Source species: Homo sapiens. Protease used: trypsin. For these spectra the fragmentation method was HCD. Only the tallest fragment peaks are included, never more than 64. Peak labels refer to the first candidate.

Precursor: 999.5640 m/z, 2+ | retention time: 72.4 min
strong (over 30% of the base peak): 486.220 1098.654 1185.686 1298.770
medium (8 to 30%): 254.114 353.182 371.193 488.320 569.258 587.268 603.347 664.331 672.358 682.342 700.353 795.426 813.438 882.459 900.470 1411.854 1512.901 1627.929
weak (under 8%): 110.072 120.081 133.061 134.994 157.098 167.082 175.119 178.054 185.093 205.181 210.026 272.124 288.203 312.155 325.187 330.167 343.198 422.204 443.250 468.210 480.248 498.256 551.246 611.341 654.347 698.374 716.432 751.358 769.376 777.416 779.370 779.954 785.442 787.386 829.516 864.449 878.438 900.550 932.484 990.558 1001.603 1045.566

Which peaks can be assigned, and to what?
175.119 y1 | 288.203 y2 | 488.320 y4 | 603.347 y5 | 716.432 y6 | 829.516 y7 | 900.550 y8 | 1001.603 y9 | 1098.654 y10 | 1185.686 y11 | 1298.770 y12 | 1411.854 y13 | 1512.901 y14 | 1627.929 y15 | 185.093 b2 | 272.124 b3 | 371.193 b4 | 486.220 b5 | 587.268 b6 | 700.353 b7 | 813.438 b8 | 900.470 b9 | 167.082 b2-H2O | 254.114 b3-H2O | 353.182 b4-H2O | 468.210 b5-H2O | 569.258 b6-H2O | 682.342 b7-H2O | 795.426 b8-H2O | 882.459 b9-H2O | 157.098 a2 | 343.198 a4 | 672.358 a7 | 785.442 a8 | 990.558 p-H2O^2+ | 312.155 int DTL-H2O | 330.167 int DTL | 443.250 int DTLL | 611.341 int PTALID

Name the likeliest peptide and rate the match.
1) PSSVDTLLSPTALIDSILR, 0.99

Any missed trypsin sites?
Zero missed sites.